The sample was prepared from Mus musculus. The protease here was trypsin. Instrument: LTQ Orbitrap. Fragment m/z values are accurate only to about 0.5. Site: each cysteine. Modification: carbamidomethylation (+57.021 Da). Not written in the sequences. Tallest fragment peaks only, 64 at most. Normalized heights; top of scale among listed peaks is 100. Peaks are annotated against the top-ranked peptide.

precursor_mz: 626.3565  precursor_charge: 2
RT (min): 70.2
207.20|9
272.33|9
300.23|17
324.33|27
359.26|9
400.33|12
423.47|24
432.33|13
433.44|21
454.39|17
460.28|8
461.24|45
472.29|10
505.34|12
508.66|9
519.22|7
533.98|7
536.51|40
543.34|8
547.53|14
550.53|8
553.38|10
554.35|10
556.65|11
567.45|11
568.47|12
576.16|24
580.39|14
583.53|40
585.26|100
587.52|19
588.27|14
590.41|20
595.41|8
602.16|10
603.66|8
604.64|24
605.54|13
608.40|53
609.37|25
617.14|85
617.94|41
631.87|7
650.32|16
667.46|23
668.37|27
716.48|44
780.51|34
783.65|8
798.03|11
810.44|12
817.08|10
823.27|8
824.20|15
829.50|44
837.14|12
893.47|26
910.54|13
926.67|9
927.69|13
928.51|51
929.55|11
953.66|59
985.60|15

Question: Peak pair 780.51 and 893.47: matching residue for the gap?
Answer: Measured gap 112.96 versus residue mass 113.08: a match to leucine or isoleucine (L/I).

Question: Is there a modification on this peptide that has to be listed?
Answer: Yes: a heavy SILAC label on K12.

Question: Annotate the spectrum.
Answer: 324.33 is y3+ +GNK(+6.02), 423.47 is y4+ +V, 536.51 is y5+ +L, 667.46 is y6+ +M, 780.51 is y7+ +I, 893.47 is y8+ +I, 554.35 is y10++ +DV, 359.26 is b4+, 472.29 is b5+ +I, 585.26 is b6+ +I, 716.48 is b7+ +M, 829.50 is b8+ +L, 928.51 is b9+ +V, 985.60 is b10+ +G, 519.22 is y5-NH3+, 454.39 is b5-H2O+, 567.45 is b6-H2O+, 910.54 is b9-H2O+, 617.14 is prec-H2O++, 929.55 is b9+ isotope

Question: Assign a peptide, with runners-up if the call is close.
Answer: GSDVIIMLVGNK(+6.02), 99%

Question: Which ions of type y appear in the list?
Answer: y3, y4, y5, y6, y7, y8 and y10.

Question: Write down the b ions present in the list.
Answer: b4, b5, b6, b7, b8, b9 and b10.

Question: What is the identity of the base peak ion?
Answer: The ion observed at m/z 585.26 is b6+. It represents the first 6 residues (GSDVII), charge 1+.

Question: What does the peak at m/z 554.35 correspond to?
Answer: Ion y10++ is the peak at m/z 554.35: the last 10 residues (DVIIMLVGNK), charge 2+.